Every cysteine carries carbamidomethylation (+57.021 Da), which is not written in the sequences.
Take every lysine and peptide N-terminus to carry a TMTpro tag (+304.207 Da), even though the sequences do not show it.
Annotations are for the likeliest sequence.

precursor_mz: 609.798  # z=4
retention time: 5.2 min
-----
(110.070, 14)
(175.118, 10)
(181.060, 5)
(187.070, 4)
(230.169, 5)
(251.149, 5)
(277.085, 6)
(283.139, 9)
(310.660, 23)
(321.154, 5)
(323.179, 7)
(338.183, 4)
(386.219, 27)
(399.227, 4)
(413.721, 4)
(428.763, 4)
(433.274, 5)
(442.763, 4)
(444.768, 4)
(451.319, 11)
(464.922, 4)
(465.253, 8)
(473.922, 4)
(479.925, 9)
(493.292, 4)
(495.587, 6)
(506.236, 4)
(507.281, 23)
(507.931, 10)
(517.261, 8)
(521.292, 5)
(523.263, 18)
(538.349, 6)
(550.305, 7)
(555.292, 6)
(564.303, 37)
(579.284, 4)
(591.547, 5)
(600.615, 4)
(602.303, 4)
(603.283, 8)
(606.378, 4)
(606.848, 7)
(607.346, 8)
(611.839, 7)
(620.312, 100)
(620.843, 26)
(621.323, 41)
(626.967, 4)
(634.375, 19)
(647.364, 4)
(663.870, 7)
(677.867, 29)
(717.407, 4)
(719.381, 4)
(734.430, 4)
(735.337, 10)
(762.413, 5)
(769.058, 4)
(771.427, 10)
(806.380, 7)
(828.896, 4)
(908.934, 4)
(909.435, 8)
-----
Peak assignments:
| m/z | ion |
|---|---|
| 175.118 | y1 +R |
| 338.183 | y2 +Y |
| 523.263 | y4 +GQ |
| 620.312 | y5 +P |
| 310.660 | y5++ |
| 735.337 | y6 +D |
| 806.380 | y7 +A |
| 521.292 | b2 +SE |
| 634.375 | b3 +L |
| 771.427 | b4 +H |
| 386.219 | b4++ |
| 442.763 | b5++ +I |
| 507.281 | b6++ +E |
| 564.303 | b7++ +N |
| 620.843 | b8++ +L |
| 677.867 | b9++ +N |
| 908.934 | b13++ |
| 321.154 | y2-NH3 |
| 506.236 | y4-NH3 |
| 603.283 | y5-NH3 |
| 555.292 | b7-H2O++ |
| 611.839 | b8-H2O++ |
| 493.292 | a2 |
| 606.378 | a3 |
| 187.070 | internal AD |
| 251.149 | internal LH |
| 277.085 | internal M[Oxidation]E |
| 283.139 | internal PGQ |
| 110.070 | H immonium |
| 909.435 | b13++ iso1 |
First choice: SELHIENLNM[Oxidation]EADPGQYR (99%)
Calculated monoisotopic mass: 2435.1712 Da | From protein: Basigin (BSG, P35613) | Species: Homo sapiens | Observed mass: 2435.163 Da | Residues whose order the peaks leave open: S1-E2, M10-E11, G15-Q16

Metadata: The sample derives from Homo sapiens. Sample conditions: run type: fraction series; material: spinal cord tissue; extract: high-pH reversed-phase peptide fraction; fraction: 54. The sample was digested using trypsin. Instrument used: Orbitrap Astral. Fragmentation used: HCD.